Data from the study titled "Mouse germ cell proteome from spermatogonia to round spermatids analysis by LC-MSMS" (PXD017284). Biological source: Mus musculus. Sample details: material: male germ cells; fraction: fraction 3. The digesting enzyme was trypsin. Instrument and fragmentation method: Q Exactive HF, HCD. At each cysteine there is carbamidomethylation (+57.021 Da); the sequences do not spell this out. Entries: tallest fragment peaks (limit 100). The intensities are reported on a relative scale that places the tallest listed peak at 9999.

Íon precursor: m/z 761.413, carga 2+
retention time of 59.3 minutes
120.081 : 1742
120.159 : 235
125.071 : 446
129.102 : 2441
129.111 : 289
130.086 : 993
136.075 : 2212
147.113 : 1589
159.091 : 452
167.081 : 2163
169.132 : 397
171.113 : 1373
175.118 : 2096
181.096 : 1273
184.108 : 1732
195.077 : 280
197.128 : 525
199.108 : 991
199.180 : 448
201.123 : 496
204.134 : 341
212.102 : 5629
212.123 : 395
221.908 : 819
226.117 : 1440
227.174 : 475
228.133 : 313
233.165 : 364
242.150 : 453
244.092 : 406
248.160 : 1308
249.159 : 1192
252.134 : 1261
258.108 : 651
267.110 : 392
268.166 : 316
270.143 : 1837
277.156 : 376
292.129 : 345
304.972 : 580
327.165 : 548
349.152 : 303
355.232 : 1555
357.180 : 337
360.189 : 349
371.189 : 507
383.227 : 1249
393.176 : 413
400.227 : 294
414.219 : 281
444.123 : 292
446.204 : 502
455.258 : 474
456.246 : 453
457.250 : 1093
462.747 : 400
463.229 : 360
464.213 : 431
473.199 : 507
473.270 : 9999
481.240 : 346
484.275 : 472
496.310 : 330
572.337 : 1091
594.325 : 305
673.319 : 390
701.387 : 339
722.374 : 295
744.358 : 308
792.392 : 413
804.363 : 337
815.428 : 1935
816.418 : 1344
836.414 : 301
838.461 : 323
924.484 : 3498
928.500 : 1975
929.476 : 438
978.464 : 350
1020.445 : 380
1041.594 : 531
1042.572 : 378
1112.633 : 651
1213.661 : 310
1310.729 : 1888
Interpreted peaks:
y1	147.11
y2	248.16
y4	473.27
y5	572.34
y6	701.39
y7	815.43
y8	928.50
y9	1041.59
y10	1112.63
y11	1213.66
y12	1310.73
b2	212.10
b5	481.24
b6	594.33
y1-18	129.10
y1-17	130.09
y4-18	455.26
y4-17	456.25
b2-17	195.08
b3-17	292.13
b4-17	393.18
b5-18	463.23
b5-17	464.21
a2	184.11
internal VP-28	169.13
internal PT-28	171.11
internal PT-18	181.10
internal VP	197.13
internal PT	199.11
internal IL-28	199.18
internal PQ	226.12
internal IL	227.17
internal LN	228.13
internal NE	244.09
internal PTA-18	252.13
internal PTA	270.14
internal PQT	327.17
internal LNE	357.18
internal PTAI	383.23
internal PTAIL	496.31
Leading candidate: PNPTAILNEVPQTK (prob. 99%)
PTMs: none
Matched intensity: 61%
From protein: Splicing factor YJU2 (Yju2, Q9D6J3)
Residues: 228-241
Species: Mus musculus
Measured neutral mass: 1520.811 Da